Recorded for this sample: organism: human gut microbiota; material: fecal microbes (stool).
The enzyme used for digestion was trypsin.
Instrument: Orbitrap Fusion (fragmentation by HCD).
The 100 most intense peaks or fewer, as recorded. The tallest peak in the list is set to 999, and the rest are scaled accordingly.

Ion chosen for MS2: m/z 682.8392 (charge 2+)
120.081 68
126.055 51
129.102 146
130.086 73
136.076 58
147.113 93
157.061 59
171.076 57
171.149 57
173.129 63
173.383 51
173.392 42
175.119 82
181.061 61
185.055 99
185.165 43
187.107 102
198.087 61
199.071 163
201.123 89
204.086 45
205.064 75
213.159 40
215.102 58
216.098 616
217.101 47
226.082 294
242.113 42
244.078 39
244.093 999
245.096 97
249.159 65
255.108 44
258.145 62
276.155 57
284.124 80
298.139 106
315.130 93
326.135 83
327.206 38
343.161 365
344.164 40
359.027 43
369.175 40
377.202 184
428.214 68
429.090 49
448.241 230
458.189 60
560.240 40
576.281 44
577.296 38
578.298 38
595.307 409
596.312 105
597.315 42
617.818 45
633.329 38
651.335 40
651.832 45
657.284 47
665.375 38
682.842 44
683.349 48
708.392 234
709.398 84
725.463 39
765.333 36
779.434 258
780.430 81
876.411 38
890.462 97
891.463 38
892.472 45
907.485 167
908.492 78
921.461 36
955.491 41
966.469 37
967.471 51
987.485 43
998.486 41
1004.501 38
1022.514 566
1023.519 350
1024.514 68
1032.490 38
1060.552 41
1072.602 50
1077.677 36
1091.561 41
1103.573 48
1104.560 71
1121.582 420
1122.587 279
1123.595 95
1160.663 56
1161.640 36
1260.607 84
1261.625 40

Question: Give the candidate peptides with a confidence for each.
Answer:
1) NEVDQAIFATEK, probability 99%

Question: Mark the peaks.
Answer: 147.113: y(1) +K | 276.155: y(2) +E | 377.202: y(3) +T | 448.241: y(4) +A | 595.307: y(5) +F | 708.392: y(6) +I | 779.434: y(7) +A | 907.485: y(8) +Q | 1022.514: y(9) +D | 1121.582: y(10) +V | 244.093: b(2) +NE | 343.161: b(3) +V | 458.189: b(4) +D | 657.284: b(6) +QA | 129.102: y(1)-H2O | 130.086: y(1)-NH3 | 258.145: y(2)-H2O | 577.296: y(5)-H2O | 890.462: y(8)-NH3 | 1004.501: y(9)-H2O | 1103.573: y(10)-H2O | 1104.560: y(10)-NH3 | 226.082: b(2)-H2O | 326.135: b(3)-NH3 | 216.098: a(2) | 682.842: prec++ | 187.107: int VD-CO | 215.102: int VD | 315.130: int DQA | 428.214: int DQAI | 120.081: imm F | 217.101: a(2) isotope | 245.096: b(2) isotope | 344.164: b(3) isotope | 596.312: y(5) isotope | 597.315: y(5) 2nd isotope | 683.349: prec++ isotope | 709.398: y(6) isotope | 891.463: y(8)-NH3 isotope | 908.492: y(8) isotope | 1023.519: y(9) isotope | 1024.514: y(9) 2nd isotope | 1122.587: y(10) isotope | 1123.595: y(10) 2nd isotope

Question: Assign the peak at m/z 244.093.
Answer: The identity of the m/z 244.093 peak is b(2): the first 2 residues (NE), charge 1+.